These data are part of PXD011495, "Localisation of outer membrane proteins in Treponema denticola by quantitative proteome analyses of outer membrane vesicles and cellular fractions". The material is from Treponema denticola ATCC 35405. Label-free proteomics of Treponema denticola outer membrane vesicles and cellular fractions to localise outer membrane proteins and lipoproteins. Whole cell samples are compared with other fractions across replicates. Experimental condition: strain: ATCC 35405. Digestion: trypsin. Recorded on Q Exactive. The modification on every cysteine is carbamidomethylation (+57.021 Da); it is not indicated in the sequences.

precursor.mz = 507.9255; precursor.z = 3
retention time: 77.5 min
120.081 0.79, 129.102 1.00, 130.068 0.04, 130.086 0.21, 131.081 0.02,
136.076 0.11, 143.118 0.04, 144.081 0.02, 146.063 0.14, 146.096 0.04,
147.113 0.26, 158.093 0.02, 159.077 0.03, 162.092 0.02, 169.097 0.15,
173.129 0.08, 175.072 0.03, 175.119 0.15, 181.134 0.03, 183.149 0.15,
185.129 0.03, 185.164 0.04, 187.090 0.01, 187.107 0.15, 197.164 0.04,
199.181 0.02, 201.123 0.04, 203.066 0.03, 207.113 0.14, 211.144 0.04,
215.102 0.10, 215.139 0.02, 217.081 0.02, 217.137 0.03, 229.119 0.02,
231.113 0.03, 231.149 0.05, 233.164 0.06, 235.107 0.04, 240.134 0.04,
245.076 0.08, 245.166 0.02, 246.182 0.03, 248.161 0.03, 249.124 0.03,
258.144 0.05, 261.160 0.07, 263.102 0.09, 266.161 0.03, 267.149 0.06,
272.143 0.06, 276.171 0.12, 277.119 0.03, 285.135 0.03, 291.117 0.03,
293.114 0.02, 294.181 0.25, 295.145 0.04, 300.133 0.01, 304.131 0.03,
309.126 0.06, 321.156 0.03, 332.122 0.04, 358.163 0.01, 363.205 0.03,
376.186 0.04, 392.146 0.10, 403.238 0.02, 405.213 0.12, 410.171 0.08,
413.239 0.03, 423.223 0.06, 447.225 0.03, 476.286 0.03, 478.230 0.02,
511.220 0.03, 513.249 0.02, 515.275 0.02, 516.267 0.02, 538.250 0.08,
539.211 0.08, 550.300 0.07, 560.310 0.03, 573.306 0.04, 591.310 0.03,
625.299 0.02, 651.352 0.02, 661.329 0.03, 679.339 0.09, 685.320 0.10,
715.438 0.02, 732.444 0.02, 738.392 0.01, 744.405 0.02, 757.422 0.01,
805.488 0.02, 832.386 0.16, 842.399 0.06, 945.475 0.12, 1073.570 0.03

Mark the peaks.
120.081 -> immonium F; 129.102 -> y1-H2O; 130.086 -> y1-NH3; 147.113 -> y1; 187.107 -> a2; 215.102 -> b2; 276.171 -> y2-H2O; 294.181 -> y2; 363.205 -> internal SFK; 392.146 -> internal FDE; 405.213 -> y3-H2O; 410.171 -> internal FFD; 423.223 -> y3; 476.286 -> internal SFKI; 478.230 -> internal DSFK; 538.250 -> y4; 539.211 -> internal FFDE; 685.320 -> y5; 832.386 -> y6; 945.475 -> y7; 1073.570 -> y8

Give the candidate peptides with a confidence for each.
* VDSFKIFFDEFK 99%

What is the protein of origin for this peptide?
Flagellar filament outer layer protein FlaA, putative (TDE_1408, Q73MU9), residues 199 to 210.

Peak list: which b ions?
b2.

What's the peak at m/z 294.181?
What appears at m/z 294.181 is y2, namely the last 2 residues (FK), charge 1+.